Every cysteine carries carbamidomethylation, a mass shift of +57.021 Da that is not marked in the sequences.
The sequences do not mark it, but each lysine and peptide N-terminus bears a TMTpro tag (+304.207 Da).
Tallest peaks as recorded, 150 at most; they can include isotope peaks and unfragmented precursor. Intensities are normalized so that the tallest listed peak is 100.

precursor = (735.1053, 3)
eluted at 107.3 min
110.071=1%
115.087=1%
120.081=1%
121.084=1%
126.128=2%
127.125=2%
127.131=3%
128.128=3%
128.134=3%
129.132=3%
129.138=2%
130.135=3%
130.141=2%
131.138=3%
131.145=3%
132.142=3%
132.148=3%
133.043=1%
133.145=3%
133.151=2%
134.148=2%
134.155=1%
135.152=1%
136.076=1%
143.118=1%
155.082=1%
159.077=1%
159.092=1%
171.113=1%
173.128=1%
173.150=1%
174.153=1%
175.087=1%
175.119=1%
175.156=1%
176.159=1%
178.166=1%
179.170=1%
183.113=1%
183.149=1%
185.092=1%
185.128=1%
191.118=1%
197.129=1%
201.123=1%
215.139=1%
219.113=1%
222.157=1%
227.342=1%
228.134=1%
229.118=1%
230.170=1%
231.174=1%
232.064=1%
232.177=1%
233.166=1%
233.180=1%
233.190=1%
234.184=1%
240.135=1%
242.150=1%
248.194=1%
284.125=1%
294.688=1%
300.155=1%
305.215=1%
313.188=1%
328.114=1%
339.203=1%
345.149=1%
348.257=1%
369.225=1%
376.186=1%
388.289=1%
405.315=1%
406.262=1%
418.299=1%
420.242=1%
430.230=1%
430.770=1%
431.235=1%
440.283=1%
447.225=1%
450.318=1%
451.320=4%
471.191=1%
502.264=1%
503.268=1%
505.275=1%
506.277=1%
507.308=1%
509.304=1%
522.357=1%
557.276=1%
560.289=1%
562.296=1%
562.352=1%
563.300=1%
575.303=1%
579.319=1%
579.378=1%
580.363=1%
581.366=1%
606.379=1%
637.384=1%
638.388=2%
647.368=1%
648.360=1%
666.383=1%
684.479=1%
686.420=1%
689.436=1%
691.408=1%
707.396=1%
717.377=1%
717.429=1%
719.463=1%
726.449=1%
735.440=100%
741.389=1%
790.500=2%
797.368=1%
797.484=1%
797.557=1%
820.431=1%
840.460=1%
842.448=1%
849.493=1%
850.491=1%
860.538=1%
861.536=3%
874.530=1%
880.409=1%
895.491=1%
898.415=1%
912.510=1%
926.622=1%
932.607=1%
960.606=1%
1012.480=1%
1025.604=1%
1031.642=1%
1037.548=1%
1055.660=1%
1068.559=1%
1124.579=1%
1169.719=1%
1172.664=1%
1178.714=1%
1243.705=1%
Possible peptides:
1. TTVLAAVAFLDAFQK, 99%
Elemental formula: C91[13C]14H169N19[15N]4O27 | Monoisotopic mass: 2202.2909 Da | Explained intensity: 35% | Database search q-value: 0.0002 | Protein: MTSS I-BAR domain containing 2 (Mtss2, D4A3S6) | Protein positions: 45-59 | Residues whose order the peaks leave open: none
Peak annotations:
  451.320 y(1)
  579.378 y(2)
  726.449 y(3)
  797.484 y(4)
  912.510 y(5)
  1025.604 y(6)
  1172.664 y(7)
  1243.705 y(8)
  406.262 b(1)
  507.308 b(2)
  606.379 b(3)
  719.463 b(4)
  790.500 b(5)
  861.536 b(6)
  960.606 b(7)
  1031.642 b(8)
  1178.714 b(9)
  562.352 y(2)-NH3
  895.491 y(5)-NH3
  932.607 a(7)
  143.118 int. AV-CO
  171.113 int. AV
  173.128 int. TV-CO
  183.113 int. TV-H2O
  185.128 int. LA
  191.118 int. AF-CO
  201.123 int. TV
  219.113 int. AF
  229.118 int. LD
  242.150 int. AAV
  300.155 int. LDA
  313.188 int. AAVA
  376.186 int. FLD
  447.225 int. AFLD
  120.081 imm(F)
  305.215 intact tag
  126.128 reporter ion
  127.125 reporter ion
  127.131 reporter ion
  128.128 reporter ion
  128.134 reporter ion
  129.132 reporter ion
  129.138 reporter ion
  130.135 reporter ion
  130.141 reporter ion
  131.138 reporter ion
  131.145 reporter ion
  132.142 reporter ion
  132.148 reporter ion
  133.145 reporter ion
  133.151 reporter ion
  134.148 reporter ion
  134.155 reporter ion
  135.152 reporter ion
  121.084 imm(F) 13C

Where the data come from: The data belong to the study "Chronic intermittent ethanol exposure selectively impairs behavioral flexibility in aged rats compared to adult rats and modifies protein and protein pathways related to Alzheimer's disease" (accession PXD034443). The sample was sourced from Rattus norvegicus. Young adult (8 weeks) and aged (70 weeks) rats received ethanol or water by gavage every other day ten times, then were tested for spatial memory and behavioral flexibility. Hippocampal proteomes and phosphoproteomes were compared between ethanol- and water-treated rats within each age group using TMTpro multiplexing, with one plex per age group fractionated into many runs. Recorded for this sample: material: hippocampus; time: young adult (8 weeks old at start); tmt mix: ethanol gavage and water gavage rats; fraction: 2. For digestion, trypsin was used. The instrument in this experiment was Q Exactive HF.